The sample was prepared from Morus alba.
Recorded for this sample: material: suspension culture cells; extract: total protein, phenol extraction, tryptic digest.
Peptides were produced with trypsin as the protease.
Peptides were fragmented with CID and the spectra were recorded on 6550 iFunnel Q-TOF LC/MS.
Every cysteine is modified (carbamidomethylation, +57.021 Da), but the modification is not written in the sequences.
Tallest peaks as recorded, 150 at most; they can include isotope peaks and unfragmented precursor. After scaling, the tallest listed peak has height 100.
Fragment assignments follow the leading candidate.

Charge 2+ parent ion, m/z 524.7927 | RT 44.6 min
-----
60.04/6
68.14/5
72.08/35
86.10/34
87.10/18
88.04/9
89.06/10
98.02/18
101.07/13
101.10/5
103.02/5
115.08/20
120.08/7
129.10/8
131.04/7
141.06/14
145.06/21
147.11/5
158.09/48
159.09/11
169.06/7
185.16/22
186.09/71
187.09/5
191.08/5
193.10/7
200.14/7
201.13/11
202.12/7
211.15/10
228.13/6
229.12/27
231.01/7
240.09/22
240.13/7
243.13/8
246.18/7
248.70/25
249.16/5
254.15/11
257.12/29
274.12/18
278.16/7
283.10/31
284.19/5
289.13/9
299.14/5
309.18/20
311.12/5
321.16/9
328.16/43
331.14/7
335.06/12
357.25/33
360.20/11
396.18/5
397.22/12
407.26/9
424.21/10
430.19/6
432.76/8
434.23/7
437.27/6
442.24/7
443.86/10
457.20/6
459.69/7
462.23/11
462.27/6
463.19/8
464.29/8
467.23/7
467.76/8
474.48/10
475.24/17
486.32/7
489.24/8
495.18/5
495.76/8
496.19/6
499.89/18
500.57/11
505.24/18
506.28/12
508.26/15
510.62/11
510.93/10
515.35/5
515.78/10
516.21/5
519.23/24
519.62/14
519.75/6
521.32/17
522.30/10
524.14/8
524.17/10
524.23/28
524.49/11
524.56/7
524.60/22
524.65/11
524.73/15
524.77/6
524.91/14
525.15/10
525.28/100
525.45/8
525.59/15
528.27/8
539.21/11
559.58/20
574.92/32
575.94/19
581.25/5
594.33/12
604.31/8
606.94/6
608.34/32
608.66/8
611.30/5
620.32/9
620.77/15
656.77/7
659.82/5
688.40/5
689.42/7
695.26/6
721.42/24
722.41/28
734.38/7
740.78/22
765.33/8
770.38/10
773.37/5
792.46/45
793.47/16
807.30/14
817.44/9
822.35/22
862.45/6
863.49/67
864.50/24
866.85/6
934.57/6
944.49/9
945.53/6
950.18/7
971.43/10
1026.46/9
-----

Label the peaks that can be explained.
186.09 b2 | 863.49 y9 | 158.09 a2 | 792.46 y8 | 328.16 b4 | 86.10 immonium L/I | 608.34 y6 | 257.12 b3 | 229.12 a3 | 864.50 y9 M+1 | 721.42 y7 | 240.09 b3-NH3 | 424.21 b5-NH3 | 515.78 p-H2O^2 | 407.26 y3 | 129.10 y1-H2O | 528.27 b6 | 467.76 y10^2 | 464.29 y4 | 120.08 immonium F | 169.06 b2-NH3 | 60.04 immonium S | 187.09 b2 M+1

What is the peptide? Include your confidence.
1) NAAAISGGFIK (confident)